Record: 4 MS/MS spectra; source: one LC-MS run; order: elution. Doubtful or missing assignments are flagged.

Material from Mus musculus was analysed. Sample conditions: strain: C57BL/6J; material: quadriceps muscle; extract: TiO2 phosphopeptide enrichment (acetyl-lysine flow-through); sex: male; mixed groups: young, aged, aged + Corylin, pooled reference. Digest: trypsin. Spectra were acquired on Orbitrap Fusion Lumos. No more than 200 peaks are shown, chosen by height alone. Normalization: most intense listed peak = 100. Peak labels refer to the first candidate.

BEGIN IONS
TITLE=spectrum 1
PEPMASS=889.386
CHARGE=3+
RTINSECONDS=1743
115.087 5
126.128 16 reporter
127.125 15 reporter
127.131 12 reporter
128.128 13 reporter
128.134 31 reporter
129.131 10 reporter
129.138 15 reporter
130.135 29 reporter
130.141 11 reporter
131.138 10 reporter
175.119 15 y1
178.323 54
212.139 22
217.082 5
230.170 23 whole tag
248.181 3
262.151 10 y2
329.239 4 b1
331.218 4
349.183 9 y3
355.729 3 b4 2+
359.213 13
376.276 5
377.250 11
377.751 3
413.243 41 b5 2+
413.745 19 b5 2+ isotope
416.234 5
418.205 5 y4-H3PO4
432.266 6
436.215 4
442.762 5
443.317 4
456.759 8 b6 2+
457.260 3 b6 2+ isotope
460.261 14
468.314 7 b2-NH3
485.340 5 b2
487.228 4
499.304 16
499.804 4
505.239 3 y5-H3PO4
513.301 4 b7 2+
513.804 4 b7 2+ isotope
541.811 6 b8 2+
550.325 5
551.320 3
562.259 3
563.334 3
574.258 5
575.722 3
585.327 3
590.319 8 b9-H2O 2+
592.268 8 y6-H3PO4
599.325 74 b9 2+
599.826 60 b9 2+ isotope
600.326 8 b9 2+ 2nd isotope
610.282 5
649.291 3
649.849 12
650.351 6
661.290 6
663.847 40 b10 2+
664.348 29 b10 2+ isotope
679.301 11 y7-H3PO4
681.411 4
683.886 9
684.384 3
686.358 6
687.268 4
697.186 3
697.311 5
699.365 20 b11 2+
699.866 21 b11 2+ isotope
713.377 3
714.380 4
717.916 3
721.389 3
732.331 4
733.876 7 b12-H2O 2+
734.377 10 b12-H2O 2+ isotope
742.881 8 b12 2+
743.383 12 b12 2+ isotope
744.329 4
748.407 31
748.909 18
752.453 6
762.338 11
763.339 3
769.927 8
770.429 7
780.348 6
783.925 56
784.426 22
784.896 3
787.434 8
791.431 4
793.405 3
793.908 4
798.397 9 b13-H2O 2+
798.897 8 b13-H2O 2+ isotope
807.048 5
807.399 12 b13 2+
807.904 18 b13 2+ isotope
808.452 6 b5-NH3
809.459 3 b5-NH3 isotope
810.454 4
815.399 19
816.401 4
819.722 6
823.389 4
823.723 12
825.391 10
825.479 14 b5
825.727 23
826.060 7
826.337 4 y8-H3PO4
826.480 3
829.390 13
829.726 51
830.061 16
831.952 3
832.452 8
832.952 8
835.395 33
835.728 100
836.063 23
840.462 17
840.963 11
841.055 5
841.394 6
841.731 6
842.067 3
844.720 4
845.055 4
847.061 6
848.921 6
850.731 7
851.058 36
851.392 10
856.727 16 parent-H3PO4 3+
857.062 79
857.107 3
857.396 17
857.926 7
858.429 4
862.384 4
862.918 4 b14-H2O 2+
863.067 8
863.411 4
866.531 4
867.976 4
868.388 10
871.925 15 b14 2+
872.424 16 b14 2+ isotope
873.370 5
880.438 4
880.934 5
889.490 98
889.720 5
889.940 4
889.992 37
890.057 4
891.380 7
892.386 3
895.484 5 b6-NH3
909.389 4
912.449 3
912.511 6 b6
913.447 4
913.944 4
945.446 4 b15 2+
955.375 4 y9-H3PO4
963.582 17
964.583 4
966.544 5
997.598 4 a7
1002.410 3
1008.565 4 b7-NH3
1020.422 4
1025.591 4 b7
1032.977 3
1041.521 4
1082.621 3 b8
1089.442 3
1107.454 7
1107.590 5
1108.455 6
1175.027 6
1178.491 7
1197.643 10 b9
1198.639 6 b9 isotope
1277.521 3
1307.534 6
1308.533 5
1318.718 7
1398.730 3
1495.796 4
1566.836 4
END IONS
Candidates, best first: {"[TMT6plex]-VRPQDSIGDEASEEM[Oxidation]SSSS[Phospho]SSR": "45%", "[TMT6plex]-VRPQDSIGDEASEEM[Oxidation]S[Phospho]SSSSSR": "25%", "[TMT6plex]-VRPQDSIGDEASEEM[Oxidation]SSS[Phospho]SSSR": "10%", "[TMT6plex]-VRPQDSIGDEASEEM[Oxidation]SS[Phospho]SSSSR": "10%"}
From protein: Seminal vesicle secretory protein 4 (Svs4, P18419)

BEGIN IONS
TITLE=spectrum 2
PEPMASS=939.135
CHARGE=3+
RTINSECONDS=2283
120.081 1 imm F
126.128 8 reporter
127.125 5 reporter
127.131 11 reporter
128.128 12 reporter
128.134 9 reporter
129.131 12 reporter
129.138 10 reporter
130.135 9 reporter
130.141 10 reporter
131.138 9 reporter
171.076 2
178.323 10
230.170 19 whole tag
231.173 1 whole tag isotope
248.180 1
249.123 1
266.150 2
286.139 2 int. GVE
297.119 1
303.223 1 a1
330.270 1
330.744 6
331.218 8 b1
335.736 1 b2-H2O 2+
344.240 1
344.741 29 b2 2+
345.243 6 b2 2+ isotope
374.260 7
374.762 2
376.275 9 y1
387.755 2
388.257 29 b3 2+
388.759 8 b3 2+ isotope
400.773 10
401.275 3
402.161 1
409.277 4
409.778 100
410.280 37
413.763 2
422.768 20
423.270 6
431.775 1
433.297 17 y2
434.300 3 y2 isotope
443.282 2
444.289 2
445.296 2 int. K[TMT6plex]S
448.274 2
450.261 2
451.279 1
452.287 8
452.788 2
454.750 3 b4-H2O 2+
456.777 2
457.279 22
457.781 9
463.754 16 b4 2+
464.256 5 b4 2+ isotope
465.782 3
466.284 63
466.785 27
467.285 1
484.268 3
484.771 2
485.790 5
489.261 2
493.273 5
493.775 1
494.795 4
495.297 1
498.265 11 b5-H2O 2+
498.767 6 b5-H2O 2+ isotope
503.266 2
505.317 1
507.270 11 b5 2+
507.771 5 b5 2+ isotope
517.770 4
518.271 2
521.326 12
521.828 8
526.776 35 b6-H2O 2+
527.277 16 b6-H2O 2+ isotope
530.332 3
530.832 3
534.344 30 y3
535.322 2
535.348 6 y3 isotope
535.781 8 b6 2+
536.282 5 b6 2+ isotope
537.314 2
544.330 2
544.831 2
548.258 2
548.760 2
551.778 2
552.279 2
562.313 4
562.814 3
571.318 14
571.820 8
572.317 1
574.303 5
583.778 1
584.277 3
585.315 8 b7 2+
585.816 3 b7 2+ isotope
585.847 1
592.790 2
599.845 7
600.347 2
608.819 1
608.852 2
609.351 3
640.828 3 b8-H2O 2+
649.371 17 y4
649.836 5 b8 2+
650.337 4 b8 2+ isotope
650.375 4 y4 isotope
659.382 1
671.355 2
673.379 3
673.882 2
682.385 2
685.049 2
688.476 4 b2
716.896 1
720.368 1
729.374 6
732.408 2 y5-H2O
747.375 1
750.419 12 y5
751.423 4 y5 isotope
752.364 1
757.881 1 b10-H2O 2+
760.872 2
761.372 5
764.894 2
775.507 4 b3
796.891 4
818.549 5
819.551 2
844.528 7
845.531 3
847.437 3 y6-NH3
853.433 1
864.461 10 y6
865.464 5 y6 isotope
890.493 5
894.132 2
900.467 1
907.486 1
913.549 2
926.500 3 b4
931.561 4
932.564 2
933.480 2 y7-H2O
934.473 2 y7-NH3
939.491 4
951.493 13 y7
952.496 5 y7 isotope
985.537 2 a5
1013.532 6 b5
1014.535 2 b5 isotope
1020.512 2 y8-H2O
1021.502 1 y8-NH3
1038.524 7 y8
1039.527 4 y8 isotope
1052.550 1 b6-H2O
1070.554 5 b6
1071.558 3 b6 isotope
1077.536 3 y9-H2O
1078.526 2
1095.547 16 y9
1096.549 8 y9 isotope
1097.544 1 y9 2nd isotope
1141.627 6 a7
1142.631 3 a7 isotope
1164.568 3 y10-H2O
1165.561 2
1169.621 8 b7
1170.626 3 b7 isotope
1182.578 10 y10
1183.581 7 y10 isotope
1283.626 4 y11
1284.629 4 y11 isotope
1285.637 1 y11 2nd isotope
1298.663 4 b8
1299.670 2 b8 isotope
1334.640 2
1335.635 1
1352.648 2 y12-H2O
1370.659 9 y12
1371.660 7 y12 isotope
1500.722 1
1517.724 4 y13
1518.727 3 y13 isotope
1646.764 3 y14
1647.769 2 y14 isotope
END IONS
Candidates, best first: {"[TMT6plex]-TK[TMT6plex]SC[Trioxidation]SGVEFSTSGSSNTDTGK[TMT6plex]": "90%"}
Elemental formula: C106[13C]12H194N27[15N]3O46S
From protein: Non-selective voltage-gated ion channel VDAC2 (Vdac2, Q60930)

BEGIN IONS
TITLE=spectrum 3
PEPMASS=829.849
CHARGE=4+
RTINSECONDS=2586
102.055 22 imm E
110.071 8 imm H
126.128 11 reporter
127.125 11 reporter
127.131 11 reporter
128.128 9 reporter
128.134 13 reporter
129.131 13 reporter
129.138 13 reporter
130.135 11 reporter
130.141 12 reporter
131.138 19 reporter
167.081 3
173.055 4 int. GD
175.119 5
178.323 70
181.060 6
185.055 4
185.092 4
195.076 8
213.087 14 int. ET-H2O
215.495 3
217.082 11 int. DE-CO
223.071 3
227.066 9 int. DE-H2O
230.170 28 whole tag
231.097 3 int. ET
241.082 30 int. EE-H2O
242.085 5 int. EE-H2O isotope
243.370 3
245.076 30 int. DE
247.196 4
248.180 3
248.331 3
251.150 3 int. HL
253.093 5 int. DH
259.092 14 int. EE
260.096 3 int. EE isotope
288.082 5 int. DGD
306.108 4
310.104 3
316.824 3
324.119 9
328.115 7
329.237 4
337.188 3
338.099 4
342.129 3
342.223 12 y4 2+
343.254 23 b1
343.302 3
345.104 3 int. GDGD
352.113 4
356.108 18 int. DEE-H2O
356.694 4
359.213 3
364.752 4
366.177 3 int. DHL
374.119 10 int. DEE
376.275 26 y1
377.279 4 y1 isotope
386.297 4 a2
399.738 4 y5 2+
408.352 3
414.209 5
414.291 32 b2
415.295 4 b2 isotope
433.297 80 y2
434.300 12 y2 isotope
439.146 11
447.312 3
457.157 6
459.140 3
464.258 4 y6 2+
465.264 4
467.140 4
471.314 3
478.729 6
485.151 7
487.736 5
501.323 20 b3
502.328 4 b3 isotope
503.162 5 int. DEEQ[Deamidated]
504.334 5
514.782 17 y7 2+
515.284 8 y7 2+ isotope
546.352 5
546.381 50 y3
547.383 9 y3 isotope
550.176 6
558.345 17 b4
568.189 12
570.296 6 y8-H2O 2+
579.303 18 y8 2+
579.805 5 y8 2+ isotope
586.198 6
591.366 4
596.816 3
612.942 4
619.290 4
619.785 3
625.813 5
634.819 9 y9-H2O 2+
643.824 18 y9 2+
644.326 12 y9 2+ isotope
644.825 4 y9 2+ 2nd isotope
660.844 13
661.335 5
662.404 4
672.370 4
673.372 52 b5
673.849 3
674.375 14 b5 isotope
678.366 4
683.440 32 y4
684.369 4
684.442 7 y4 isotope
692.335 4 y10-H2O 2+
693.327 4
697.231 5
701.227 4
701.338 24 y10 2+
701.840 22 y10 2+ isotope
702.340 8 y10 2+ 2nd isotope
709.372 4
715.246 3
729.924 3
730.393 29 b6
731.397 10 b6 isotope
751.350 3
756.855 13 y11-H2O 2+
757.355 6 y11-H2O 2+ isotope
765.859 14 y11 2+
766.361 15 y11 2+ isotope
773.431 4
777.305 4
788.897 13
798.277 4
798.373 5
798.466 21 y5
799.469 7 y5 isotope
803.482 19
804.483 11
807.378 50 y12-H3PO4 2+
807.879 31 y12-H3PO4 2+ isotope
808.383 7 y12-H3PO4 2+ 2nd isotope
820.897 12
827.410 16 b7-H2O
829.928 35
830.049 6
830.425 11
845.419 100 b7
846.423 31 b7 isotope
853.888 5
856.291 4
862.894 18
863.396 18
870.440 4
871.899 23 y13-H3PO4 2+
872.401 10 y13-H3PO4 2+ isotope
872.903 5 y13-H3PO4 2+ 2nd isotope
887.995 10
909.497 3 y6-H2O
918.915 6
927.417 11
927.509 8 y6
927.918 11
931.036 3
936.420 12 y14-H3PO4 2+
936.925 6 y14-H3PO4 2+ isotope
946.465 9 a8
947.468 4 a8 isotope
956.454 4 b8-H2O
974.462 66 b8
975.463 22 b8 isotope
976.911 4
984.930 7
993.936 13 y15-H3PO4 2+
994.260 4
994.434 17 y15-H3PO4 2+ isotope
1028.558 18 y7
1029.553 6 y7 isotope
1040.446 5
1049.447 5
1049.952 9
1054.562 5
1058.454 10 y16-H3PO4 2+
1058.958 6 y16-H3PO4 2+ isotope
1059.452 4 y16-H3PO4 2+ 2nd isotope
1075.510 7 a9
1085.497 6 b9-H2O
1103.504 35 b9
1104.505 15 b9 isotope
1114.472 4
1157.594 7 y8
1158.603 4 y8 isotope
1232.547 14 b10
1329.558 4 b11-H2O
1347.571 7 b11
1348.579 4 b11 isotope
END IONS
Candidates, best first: {"[TMT6plex]-LASGDGDEEQ[Deamidated]DEET[Phospho]EDEETEDHLGK[TMT6plex]": "85%"}
Elemental formula: C125[13C]8H205N30[15N]2O64P
From protein: Probable ATP-dependent RNA helicase DDX10 (Ddx10, Q80Y44)

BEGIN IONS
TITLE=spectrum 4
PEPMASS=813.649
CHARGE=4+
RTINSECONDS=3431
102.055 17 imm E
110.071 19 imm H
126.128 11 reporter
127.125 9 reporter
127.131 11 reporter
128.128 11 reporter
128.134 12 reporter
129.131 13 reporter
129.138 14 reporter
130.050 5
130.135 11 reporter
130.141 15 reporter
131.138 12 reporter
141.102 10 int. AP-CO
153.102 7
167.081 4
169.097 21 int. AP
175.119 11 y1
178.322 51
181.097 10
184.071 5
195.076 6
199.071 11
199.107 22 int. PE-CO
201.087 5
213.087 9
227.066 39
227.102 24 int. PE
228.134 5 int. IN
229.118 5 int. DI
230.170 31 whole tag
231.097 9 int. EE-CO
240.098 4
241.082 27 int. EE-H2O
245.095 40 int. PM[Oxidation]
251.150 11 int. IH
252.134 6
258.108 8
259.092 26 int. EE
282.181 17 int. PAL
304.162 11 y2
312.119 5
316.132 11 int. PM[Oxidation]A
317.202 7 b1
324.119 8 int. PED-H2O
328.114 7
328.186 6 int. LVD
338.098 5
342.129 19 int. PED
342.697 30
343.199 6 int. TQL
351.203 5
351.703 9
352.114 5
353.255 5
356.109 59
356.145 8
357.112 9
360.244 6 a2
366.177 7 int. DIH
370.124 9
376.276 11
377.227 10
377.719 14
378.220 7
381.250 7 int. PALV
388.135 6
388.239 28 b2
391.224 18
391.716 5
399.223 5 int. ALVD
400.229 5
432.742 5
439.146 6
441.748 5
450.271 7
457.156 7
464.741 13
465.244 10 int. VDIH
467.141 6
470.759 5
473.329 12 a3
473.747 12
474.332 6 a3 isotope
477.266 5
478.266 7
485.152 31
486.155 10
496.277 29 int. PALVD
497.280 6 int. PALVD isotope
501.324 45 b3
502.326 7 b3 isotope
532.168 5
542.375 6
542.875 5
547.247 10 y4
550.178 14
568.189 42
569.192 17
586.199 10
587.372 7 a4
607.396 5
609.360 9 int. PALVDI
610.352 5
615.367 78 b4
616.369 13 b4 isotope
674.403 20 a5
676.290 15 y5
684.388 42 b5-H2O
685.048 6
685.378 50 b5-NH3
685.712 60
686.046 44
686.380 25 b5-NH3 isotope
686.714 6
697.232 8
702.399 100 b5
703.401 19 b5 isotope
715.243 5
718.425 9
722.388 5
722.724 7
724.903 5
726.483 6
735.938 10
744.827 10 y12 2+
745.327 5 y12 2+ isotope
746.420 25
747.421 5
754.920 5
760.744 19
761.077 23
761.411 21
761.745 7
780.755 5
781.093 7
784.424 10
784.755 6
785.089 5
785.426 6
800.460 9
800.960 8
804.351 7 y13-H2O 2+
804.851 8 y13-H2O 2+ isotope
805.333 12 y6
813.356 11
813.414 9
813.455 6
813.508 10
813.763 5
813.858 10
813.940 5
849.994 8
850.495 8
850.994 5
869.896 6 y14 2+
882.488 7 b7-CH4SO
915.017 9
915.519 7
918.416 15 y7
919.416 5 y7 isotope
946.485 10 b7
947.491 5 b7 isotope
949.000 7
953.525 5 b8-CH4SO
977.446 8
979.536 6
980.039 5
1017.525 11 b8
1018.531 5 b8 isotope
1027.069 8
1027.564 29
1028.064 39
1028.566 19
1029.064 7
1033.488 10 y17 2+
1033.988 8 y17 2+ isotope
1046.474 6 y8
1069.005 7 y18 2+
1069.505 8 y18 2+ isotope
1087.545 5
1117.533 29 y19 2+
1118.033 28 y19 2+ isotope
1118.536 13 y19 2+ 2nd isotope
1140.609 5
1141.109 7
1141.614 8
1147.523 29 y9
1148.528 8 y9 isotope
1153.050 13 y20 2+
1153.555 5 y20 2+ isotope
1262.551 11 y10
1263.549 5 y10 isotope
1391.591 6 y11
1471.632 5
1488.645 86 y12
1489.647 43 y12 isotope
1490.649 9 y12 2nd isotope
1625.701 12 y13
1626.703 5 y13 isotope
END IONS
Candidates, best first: {"[TMT6plex]-SAINSPM[Oxidation]APALVDIHPEDTQLEENEER as its M+1 isotope": "98%"}
Elemental formula: C134[13C]4H221N36[15N]O51S
From protein: Beta-parvin (Parvb, Q9ES46)